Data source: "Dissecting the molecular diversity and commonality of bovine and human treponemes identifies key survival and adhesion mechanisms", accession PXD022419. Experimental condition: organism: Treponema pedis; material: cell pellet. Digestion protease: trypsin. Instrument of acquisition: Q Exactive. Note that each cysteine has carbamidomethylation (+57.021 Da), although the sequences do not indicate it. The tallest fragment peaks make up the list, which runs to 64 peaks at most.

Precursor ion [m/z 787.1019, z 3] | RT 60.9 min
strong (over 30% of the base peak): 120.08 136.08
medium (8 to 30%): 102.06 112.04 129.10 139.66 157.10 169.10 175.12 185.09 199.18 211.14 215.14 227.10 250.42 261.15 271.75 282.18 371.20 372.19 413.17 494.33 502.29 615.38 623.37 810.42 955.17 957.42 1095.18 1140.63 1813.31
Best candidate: APIIVEAANGPVSPEADIILQNK
Estimated confidence: 0.90
Modifications: none | Molecular formula: C105H175N27O34 | Precursor error: +1.9 ppm | Share of listed intensity explained: 34% | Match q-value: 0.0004 | Measured neutral mass: 2358.284 Da | Residues whose order the peaks leave open: A1-P2, I4-V5, A7-S13, P14-I18, L20-Q21, N22-K23
Fragment matches:
102.06  immonium E
129.10  y(1)-H2O
169.10  b(2)
261.15  y(2)
282.18  b(3)
371.20  y(3)-H2O
372.19  y(3)-NH3
413.17  int(PEAD)
494.33  b(5)
502.29  y(4)
615.38  y(5)
623.37  b(6)
1140.63  y(10)